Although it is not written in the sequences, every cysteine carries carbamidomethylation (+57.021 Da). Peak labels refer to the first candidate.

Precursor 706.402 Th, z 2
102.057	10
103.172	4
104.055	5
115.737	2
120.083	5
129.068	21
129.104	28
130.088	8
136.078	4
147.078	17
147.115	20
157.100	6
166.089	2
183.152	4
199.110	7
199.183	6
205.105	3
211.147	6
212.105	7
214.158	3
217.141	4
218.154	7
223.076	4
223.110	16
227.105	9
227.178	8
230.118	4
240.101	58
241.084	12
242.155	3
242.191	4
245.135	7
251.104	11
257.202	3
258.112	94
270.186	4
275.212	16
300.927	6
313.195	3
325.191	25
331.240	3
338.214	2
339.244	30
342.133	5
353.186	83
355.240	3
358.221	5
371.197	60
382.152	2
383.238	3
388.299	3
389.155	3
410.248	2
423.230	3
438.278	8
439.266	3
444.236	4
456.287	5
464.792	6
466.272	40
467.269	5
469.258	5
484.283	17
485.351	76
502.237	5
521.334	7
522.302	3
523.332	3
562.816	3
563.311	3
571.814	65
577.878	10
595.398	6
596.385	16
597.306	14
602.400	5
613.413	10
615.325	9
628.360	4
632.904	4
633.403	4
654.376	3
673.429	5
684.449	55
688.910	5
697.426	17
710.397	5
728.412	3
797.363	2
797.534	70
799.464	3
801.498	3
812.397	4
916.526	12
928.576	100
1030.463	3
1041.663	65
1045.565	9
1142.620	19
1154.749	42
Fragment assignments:
102.057 imm(E)
129.104 a2
130.088 y1-NH3
147.115 y1
157.100 b2
218.154 y2
242.191 a3
270.186 b3
331.240 y3
562.816 y11-H2O^2
563.311 y11-NH3^2
571.814 y11^2
602.400 y6
628.360 y12^2
673.429 y7
801.498 y8
916.526 y9
1045.565 y10
1142.620 y11
Likeliest peptide: VGLPEDQASALLAK (good)
Modified residues: none
Formula: C62H106N16O21
Share of listed intensity explained: 15%
Protein: Penicillin-binding protein 2 (RAK27_06290, A0AAW9K055)
Position in protein: 245-258
Precursor neutral mass: 1410.789 Da

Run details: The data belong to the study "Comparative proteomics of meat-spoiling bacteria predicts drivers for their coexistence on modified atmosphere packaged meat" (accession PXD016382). The sample: material: bacterial cells; medium: meat simulation medium; time: exponential growth phase. Proteins were digested with trypsin. The mass spectrometer used was Q Exactive HF-X, with HCD as the fragmentation method.